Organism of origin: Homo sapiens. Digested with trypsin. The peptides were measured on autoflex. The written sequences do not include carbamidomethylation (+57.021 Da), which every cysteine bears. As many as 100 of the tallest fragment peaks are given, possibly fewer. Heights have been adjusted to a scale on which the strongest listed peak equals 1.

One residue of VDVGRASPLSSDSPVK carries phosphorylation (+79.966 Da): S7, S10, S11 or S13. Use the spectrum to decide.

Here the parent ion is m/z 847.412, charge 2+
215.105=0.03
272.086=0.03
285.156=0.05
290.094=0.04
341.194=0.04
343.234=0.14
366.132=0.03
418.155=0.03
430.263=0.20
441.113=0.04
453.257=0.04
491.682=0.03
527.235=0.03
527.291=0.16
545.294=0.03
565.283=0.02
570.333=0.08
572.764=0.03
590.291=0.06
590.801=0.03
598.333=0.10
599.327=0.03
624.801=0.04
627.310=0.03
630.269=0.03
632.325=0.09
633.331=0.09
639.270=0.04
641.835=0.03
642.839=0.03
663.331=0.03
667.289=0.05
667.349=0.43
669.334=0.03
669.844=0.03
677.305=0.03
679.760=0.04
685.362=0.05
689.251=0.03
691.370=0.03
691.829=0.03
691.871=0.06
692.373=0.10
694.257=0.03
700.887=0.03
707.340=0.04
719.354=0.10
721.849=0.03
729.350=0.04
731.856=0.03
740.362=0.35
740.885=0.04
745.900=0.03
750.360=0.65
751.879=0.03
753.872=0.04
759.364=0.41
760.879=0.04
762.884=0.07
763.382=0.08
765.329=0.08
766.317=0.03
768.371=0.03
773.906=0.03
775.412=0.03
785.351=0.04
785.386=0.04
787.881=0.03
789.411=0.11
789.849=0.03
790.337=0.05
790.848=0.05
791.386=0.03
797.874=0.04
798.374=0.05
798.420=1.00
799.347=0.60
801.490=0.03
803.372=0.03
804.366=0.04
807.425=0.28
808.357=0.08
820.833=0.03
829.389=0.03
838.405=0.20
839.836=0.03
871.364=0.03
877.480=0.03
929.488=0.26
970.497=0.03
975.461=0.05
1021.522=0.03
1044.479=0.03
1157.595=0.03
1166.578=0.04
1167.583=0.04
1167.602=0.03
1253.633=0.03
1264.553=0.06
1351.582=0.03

Modification site S7, peptide VDVGRAS(ph)PLSSDSPVK. Looking at y7 at 719.354, b7 at 765.329 and y9 at 929.488, the match is with S7, not with S10. Localization to S7 is in line with y6 at 632.325, y7 at 719.354 and y9 at 929.488; localization to S11 is not. y4 at 430.263, y7 at 719.354 and y9 at 929.488 will fit S7 but will not fit S13.

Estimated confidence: 0.99
Peak annotations: 798.42: precursor-H3PO4++, 667.35: b7-H3PO4, 740.36: y14++, 929.49: y9, 430.26: y4, 838.41: precursor-H2O++, 527.29: b5, 343.23: y3, 719.35: y7, 598.33: b6, 632.33: y6, 765.33: b7, 570.33: a6, 1264.55: b12, 975.46: b9, 667.29: b13-H2O++, 798.37: y15++ M+1, 797.87: y15++, 1167.58: b12-H3PO4 M+1, 1166.58: b12-H3PO4, 731.86: y14-NH3++, 877.48: b9-H3PO4, 641.84: y13-H3PO4++, 627.31: b13-H3PO4++, 691.37: y14-H3PO4++, 1351.58: b13, 215.11: b2, 1044.48: b10-H2O, 545.29: y5